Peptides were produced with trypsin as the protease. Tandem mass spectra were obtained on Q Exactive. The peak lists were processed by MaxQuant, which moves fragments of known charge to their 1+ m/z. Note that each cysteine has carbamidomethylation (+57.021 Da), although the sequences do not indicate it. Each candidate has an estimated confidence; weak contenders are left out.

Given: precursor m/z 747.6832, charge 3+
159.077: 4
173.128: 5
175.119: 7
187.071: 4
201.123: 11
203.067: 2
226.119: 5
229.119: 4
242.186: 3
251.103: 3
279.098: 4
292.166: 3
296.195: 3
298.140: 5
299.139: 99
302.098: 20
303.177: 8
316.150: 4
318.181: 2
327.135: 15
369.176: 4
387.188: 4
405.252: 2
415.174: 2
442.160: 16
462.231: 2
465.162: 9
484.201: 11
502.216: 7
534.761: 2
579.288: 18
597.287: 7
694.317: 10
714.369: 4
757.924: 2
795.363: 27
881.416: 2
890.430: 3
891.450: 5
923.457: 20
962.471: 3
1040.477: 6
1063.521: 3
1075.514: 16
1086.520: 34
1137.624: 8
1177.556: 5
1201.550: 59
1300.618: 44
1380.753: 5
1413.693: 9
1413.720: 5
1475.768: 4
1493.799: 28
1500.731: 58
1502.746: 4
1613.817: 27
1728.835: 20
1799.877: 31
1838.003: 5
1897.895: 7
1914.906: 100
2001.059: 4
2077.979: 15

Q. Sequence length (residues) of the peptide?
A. Its length is 19 residues.

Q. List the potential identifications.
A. YYDADISLVDYKTDFEGAR
Probability correct: 0.99

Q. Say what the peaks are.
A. 159.077 int(DA-CO); 173.128 int(IS-CO); 175.119 y1; 187.071 int(DA); 201.123 int(IS); 229.119 int(DI); 251.103 int(YD-CO); 279.098 int(YD); 292.166 int(YK); 298.140 int(DIS-H2O); 299.139 a2; 302.098 int(DAD); 303.177 y3; 316.150 int(DIS); 327.135 b2; 387.188 int(ADIS); 442.160 b3; 462.231 y8++; 465.162 int(YDAD); 534.761 y9-H2O++; 579.288 y5; 694.317 y6; 795.363 y7; 923.457 y8; 1086.520 y9; 1201.550 y10; 1300.618 y11; 1413.693 y12; 1500.731 y13; 1613.817 y14; 1728.835 y15; 1799.877 y16; 1897.895 y17-NH3; 1914.906 y17; 2077.979 y18

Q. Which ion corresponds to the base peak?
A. The annotation at m/z 1914.906 is y17, which stands for the last 17 residues (DADISLVDYKTDFEGAR), charge 1+.

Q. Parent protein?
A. Serpin domain-containing protein (NEMVEDRAFT_v1g122048, A7SKW7), residues 104 to 122.

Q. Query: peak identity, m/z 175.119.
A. Ion: y1. m/z: 175.119. Corresponds to the last residue (R), charge 1+.

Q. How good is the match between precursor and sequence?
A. Theoretical m/z 747.6831; mass error +0.2 ppm.